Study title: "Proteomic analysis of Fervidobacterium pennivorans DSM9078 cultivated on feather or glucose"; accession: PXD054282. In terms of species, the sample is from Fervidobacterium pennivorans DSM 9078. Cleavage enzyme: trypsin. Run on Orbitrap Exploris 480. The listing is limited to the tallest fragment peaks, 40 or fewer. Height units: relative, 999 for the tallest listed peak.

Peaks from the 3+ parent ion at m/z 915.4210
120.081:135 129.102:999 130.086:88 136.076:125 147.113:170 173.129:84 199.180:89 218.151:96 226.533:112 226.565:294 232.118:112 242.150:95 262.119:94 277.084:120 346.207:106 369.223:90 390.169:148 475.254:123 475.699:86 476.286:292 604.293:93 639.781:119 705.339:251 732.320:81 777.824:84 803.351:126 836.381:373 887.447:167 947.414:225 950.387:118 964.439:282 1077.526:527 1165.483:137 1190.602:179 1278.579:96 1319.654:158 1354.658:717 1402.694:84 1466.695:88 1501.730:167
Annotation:
  147.113 y1 +K
  218.151 y2 +A
  346.207 y3 +Q
  475.254 y4 +E
  604.293 y5 +E
  705.339 y6 +T
  836.381 y7 +M
  964.439 y8 +Q
  1077.526 y9 +L
  1190.602 y10 +I
  1319.654 y11 +E
  1466.695 y12 +M[+15.9949]
  732.320 b7
  803.351 b8 +A
  950.387 b9 +M[+15.9949]
  475.699 b9^2+
  1165.483 b11 +SQ
  1278.579 b12 +L
  639.781 b12^2+
  777.824 b14^2+ +M[+15.9949]E
  129.102 y1-H2O
  130.086 y1-NH3
  947.414 y8-NH3
  1402.694 y12-CH4SO
  242.150 internal QL
  277.084 internal M[+15.9949]E
  390.169 internal LM[+15.9949]E
Putative IDs:
- NAKDTSDAM[+15.9949]SQLM[+15.9949]EILQMTEEQAK (confidence 99%)
Modified residues: oxidation on M9 and oxidation on M13
Chemical formula: C110H186N30O45S3
Calculated mass: 2743.2350 Da
Intensity explained: 67%
Bond coverage: 16 of 23
From protein: DNA gyrase subunit A (gyrA, H9UC65)
Protein's organism: Fervidobacterium pennivorans